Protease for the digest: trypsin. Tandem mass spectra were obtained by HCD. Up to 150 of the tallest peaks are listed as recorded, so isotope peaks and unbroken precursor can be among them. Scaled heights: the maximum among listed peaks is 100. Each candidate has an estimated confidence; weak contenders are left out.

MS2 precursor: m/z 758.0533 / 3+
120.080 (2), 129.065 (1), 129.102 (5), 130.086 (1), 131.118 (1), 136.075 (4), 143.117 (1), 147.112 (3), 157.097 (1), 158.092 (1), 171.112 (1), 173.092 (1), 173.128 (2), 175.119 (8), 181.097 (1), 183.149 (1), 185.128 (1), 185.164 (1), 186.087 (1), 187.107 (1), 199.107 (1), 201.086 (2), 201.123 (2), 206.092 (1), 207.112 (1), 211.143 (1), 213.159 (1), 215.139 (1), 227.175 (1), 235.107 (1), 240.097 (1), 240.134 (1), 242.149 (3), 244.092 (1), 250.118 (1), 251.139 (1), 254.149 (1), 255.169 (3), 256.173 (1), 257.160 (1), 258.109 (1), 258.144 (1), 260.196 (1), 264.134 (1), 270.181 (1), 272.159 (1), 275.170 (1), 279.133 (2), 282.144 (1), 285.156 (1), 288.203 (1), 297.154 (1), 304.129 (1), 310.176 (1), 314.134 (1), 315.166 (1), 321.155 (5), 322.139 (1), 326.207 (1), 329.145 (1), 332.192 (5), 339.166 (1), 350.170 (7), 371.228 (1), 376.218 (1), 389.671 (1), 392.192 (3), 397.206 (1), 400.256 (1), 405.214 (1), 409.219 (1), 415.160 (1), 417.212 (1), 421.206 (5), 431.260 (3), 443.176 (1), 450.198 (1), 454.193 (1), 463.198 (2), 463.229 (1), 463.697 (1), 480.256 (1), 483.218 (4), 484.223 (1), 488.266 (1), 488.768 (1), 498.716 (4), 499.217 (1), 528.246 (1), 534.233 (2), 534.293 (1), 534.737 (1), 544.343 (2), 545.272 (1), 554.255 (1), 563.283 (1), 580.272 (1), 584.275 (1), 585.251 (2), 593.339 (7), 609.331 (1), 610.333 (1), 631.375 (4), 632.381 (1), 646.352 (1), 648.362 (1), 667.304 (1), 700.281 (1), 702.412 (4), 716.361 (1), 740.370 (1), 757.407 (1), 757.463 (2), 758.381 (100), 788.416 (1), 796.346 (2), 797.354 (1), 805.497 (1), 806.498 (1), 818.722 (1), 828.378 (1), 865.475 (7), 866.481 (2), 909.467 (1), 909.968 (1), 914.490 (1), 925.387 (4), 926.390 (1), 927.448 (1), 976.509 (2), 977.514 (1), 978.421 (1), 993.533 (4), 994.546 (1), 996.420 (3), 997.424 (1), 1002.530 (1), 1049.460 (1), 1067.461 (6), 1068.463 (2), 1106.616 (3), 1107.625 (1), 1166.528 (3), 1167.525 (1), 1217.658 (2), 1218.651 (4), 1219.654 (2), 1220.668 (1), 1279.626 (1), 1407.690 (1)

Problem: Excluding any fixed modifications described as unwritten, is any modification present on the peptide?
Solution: Reportable modification: yes; cyclisation to pyroglutamate on the N-terminus.

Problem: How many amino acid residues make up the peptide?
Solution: Number of residues: 21.

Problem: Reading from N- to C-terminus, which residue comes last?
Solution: K, lysine.

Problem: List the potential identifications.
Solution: (pyro)-QQKDPSEEAAVLQYASLVGQK
Confidence: very strong

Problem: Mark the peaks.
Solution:
129.102,y1-H2O
130.086,y1-NH3
136.075,imm Y
143.117,internal AV-CO
147.112,y1
157.097,internal VG
158.092,internal GQ-CO
171.112,internal AV
173.092,internal EA-CO
173.128,internal SL-CO
185.164,internal VL-CO
186.087,internal GQ
201.086,internal EA
201.123,internal SL
207.112,internal YA-CO
213.159,internal VL
235.107,internal YA
240.097,b2
242.149,internal LQ
254.149,internal ASL-H2O
257.160,y2-H2O
258.144,y2-NH3
270.181,internal LVG
272.159,internal ASL
275.170,y2
285.156,internal VGQ
304.129,internal YAS-H2O
314.134,internal PSE
315.166,y3-NH3
322.139,internal YAS
332.192,y3
371.228,internal ASLV
389.671,b7-H2O^2
405.214,internal LQY
431.260,y4
443.176,internal PSEE
450.198,internal QYAS
454.193,b8-H2O^2
463.198,b8^2
463.697,b8^2 M+1
483.218,b4
484.223,b4 M+1
488.266,y9-H2O^2
488.768,y9-H2O^2 M+1
498.716,b9^2
499.217,b9^2 M+1
534.233,b10^2
534.737,b10^2 M+1
544.343,y5
580.272,b5
585.251,internal PSEEAA
631.375,y6
632.381,y6 M+1
667.304,b6
702.412,y7
796.346,b7
797.354,b7 M+1
865.475,y8
866.481,y8 M+1
925.387,b8
926.390,b8 M+1
976.509,y9-NH3
977.514,y9-NH3 M+1
978.421,b9-H2O
993.533,y9
996.420,b9
997.424,b9 M+1
1067.461,b10
1068.463,b10 M+1
1106.616,y10
1107.625,y10 M+1
1166.528,b11
1167.525,b11 M+1